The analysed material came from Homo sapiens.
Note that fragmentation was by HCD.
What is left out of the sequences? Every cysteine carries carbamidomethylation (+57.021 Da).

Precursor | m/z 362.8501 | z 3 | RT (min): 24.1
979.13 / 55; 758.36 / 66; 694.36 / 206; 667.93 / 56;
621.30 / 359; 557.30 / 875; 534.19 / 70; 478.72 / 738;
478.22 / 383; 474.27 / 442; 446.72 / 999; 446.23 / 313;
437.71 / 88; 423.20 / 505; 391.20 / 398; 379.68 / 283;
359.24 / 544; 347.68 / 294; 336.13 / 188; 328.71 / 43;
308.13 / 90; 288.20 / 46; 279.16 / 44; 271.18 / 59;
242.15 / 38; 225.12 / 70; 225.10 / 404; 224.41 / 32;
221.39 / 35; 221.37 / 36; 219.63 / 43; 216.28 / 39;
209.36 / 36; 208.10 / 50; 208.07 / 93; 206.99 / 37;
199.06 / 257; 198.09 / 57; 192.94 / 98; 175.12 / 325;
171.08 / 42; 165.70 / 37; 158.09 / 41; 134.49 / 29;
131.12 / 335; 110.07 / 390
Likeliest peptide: LQSHM(ox)DALR (near certain, 99%)
Modifications: oxidation on M5
Formula: C44H75N15O15S
Theoretical neutral mass: 1085.5288 Da
Precursor error: -0.3 ppm
Explained intensity: 67%
Ion assignments: 110.07: immonium H, 158.09: y1-NH3, 175.12: y1, 225.10: internal SH, 225.12: b2-NH3, 242.15: b2, 271.18: y2-NH3, 288.20: y2, 347.68: y6-CH4SO^2, 359.24: y3, 379.68: y6^2, 391.20: y7-CH4SO^2, 423.20: y7^2, 474.27: y4, 478.22: y8-H2O^2, 478.72: y8-NH3^2, 557.30: y5-CH4SO, 621.30: y5, 694.36: y6-CH4SO, 758.36: y6